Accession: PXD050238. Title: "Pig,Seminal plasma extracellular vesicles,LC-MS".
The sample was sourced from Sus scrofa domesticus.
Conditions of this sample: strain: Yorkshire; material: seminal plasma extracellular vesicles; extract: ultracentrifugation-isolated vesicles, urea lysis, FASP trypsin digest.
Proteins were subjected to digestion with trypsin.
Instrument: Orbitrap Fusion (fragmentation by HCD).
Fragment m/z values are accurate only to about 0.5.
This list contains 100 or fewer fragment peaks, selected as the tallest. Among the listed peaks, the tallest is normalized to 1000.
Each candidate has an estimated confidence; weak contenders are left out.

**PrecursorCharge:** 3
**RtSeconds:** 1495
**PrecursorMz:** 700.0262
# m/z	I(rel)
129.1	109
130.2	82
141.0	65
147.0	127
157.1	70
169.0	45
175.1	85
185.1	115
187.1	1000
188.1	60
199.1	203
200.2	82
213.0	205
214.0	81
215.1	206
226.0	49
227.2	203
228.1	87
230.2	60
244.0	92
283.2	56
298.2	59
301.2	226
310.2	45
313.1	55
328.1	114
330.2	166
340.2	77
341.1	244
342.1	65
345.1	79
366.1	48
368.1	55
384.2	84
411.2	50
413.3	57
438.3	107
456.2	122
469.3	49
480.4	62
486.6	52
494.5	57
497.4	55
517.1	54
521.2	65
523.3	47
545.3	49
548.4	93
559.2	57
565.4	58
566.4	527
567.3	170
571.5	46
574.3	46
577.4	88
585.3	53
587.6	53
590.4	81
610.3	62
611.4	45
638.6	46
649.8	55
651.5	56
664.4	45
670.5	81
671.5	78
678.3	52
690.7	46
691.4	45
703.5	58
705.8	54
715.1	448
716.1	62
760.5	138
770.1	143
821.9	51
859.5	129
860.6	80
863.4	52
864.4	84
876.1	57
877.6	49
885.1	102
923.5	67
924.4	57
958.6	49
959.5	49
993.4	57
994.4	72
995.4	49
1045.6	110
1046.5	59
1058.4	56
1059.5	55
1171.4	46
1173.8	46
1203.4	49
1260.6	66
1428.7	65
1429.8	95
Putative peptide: TLDPDQPASQSVVGHPPAPGK (95%)
Mods: none; Elemental formula: C91H144N26O31; Calculated mass: 2097.0491 Da; Bonds covered: 16 of 20; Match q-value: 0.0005; Precursor neutral mass: 2097.057 Da; Order not shown by the fragments: T1-L2, P4-Q6, P19-G20
Peak assignments: y1-H2O = 129.1; y1 = 147.0; a2 = 187.1; b2 = 215.1; y3-H2O = 283.2; y3 = 301.2; b3 = 330.2; b7^2 = 384.2; y5 = 469.3; y11^2 = 523.3; y6-H2O = 548.4; y6 = 566.4; y6 13C = 567.3; y12^2 = 587.6; y18^3 = 590.4; y7 = 703.5; y15^2 = 715.1; y8 = 760.5; y16-H2O^2 = 770.1; y9 = 859.5; y9 13C = 860.6; b17^2 = 864.4; y18^2 = 885.1; y10 = 958.6; y11 = 1045.6; y11 13C = 1046.5; y12 = 1173.8; y13 = 1260.6; y15 = 1428.7